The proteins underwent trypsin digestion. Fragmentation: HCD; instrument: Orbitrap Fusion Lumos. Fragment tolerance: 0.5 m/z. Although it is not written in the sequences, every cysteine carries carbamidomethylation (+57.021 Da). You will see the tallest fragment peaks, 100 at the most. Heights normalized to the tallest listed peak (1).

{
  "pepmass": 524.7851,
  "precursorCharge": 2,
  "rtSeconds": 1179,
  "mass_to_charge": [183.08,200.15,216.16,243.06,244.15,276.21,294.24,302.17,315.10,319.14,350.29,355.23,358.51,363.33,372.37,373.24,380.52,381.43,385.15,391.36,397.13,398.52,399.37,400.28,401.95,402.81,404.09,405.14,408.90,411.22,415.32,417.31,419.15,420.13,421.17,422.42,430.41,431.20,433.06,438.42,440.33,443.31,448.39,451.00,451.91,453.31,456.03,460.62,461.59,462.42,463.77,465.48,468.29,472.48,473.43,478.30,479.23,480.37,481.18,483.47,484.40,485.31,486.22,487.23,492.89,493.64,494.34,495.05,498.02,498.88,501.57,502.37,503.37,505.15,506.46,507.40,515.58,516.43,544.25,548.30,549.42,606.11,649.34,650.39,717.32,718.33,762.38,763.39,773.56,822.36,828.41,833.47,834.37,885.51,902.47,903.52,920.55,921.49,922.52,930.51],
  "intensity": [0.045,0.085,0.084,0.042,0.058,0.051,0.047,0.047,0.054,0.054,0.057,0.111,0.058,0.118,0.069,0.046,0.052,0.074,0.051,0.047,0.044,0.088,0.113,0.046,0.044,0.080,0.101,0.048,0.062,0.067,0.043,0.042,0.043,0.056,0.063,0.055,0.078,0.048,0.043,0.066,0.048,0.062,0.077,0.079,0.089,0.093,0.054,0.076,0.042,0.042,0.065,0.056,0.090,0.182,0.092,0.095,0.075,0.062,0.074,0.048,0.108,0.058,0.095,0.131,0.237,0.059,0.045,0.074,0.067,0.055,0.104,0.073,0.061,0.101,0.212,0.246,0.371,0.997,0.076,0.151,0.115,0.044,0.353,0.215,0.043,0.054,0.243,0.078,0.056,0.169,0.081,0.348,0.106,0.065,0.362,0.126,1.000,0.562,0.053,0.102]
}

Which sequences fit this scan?
KSALTGQSEK (confidence 99%)

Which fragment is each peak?
b2 at 216.16, y2 at 276.21, y3 at 363.33, a4 at 372.37, b9^2 or y9-18^2 at 451.91, b5-17 at 484.40, prec-18^2 at 515.58, y5 at 548.30, y6 at 649.34, y7 at 762.38, y7 13C at 763.39, y8 at 833.47, y8 13C at 834.37, b9-17 at 885.51, b9 at 902.47, b9 13C at 903.52, y9 at 920.55, y9 13C at 921.49

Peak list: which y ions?
y2, y3, y5, y6, y7, y8 and y9.

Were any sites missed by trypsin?
1 skipped, after K1.